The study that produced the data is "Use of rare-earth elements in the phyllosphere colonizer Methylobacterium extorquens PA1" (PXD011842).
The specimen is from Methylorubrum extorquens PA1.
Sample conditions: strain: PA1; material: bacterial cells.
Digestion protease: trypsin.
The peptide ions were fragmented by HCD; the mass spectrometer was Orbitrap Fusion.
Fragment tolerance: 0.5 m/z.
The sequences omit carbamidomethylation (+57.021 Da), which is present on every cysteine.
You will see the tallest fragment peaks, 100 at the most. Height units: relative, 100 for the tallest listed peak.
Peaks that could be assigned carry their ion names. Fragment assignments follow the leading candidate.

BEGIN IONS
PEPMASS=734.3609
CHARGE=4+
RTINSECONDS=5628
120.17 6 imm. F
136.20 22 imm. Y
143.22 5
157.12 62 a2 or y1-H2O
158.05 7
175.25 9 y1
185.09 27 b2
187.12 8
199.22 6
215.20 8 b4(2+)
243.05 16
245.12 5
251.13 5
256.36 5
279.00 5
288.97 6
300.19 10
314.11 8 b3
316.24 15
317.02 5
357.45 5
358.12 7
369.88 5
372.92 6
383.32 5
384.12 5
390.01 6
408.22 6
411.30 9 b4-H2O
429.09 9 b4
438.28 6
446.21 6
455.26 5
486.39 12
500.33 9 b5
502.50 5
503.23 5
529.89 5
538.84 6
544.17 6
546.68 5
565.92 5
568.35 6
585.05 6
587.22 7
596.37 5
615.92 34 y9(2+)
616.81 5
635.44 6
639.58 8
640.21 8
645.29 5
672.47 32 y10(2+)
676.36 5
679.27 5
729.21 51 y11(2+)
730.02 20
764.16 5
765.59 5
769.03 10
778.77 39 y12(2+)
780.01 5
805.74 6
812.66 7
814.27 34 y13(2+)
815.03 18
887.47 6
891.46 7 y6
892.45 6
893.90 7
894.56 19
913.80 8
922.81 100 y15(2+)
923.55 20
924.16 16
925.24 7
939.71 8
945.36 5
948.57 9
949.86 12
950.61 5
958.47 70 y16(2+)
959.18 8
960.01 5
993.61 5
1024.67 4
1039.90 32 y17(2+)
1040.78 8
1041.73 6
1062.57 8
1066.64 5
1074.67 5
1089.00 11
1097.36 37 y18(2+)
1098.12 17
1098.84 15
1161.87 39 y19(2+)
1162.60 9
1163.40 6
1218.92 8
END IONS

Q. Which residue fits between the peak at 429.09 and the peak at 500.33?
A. It works out to 71.24, which fits alanine (A) (residue mass 71.04).

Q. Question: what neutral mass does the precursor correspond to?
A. 2933.414 Da, which is the difference m/z − 1.00728 multiplied by 4.

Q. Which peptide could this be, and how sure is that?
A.
1. ALEDALEDYAGCAVIISHDRWFLNR (0.99)